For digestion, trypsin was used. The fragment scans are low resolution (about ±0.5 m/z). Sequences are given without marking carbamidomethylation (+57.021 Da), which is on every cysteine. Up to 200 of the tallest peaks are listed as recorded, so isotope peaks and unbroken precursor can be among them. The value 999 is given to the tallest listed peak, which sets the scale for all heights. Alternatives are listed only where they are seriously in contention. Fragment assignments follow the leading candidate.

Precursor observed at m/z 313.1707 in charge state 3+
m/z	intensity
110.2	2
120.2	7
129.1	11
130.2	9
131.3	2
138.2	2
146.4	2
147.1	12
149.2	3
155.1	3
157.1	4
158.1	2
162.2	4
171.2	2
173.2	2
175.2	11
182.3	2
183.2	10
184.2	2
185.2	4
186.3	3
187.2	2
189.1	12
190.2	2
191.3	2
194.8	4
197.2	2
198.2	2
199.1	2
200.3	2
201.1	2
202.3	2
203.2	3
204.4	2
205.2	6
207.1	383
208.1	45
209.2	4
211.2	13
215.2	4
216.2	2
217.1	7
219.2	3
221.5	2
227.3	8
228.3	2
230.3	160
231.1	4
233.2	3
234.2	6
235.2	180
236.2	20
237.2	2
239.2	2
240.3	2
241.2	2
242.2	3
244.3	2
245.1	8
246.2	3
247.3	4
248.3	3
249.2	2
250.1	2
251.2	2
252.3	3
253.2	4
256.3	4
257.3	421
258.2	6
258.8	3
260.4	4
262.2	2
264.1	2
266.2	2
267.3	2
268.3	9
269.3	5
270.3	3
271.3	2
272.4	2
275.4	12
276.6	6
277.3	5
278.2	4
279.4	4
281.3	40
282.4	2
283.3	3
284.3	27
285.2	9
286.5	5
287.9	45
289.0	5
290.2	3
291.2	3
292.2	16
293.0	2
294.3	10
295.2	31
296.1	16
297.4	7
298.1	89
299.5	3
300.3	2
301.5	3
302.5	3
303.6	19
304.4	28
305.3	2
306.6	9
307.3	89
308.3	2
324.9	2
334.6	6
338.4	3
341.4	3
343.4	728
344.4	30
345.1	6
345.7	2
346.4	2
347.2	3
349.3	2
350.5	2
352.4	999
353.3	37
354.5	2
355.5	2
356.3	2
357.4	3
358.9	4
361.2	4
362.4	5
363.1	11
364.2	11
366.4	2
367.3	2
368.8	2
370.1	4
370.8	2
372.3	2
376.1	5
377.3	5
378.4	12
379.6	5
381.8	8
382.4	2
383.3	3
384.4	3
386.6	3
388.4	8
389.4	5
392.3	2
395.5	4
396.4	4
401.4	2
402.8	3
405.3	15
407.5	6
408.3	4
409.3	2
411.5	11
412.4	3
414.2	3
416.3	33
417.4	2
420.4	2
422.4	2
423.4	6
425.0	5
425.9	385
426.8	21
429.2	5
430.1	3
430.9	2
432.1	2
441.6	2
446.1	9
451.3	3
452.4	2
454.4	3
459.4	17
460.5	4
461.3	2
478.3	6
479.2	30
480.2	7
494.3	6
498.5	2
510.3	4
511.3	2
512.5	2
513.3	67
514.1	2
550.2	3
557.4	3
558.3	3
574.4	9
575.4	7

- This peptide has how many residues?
  The peptide is 8 residues long.

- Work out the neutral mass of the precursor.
  With 1.00728 as the proton mass, (m/z − 1.00728) × 3 = 936.490 Da.

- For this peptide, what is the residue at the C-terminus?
  Lysine, written K.

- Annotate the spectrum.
  230.3 y4(2+) | 287.9 y5(2+) +D | 352.4 y6(2+) +E | 425.9 y7(2+) +F | 235.2 b2 +SF | 479.2 b4 +ED | 257.3 y2-18 | 343.4 y6-18(2+) | 207.1 a2 | 307.3 p-18(3+) | 480.2 b4+i

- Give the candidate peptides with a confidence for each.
  #1 SFEDALKK: 99%

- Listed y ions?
  y4, y5, y6 and y7.